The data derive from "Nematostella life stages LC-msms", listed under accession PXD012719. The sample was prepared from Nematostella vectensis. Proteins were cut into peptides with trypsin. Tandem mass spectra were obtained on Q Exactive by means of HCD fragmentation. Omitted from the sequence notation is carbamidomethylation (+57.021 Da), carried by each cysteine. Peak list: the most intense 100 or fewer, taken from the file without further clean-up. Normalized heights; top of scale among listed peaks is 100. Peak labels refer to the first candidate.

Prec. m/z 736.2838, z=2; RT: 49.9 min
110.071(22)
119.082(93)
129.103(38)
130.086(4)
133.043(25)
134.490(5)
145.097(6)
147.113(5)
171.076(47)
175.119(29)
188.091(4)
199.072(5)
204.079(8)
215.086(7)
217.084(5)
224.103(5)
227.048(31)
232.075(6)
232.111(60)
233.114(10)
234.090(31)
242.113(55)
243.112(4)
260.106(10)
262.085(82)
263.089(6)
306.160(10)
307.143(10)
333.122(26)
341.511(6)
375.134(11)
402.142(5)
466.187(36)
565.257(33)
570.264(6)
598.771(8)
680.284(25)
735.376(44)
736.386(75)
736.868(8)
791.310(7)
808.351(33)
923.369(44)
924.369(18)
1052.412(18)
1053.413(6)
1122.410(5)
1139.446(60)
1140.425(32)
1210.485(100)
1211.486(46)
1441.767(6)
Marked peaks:
y1: 175.12
y2: 306.16
y3: 466.19
y4: 565.26
y5: 680.28
y7: 923.37
y8: 1052.41
y9: 1139.45
y10: 1210.49
b2: 262.09
b3: 333.12
y6-NH3: 791.31
y9-NH3: 1122.41
b4-H2O: 402.14
a2: 234.09
internal-CA-CO: 204.08
internal-CA: 232.08
internal-VC-CO: 232.11
internal-VC: 260.11
internal-DVC: 375.13
C(cam) immonium: 133.04
internal-VC-CO isotope: 233.11
b2 isotope: 263.09
y7 isotope: 924.37
y8 isotope: 1053.41
y10 isotope: 1211.49
Proposed sequence: TCASEDQDVCMR (confidence 99%)
PTMs: only the fixed ones
Calculated monoisotopic mass: 1470.5537 Da
Protein match: Uncharacterized protein (NEMVEDRAFT_v1g217302, A7STM0)
Location: 389-400
Order not shown by the fragments: T1-C2, D6-Q7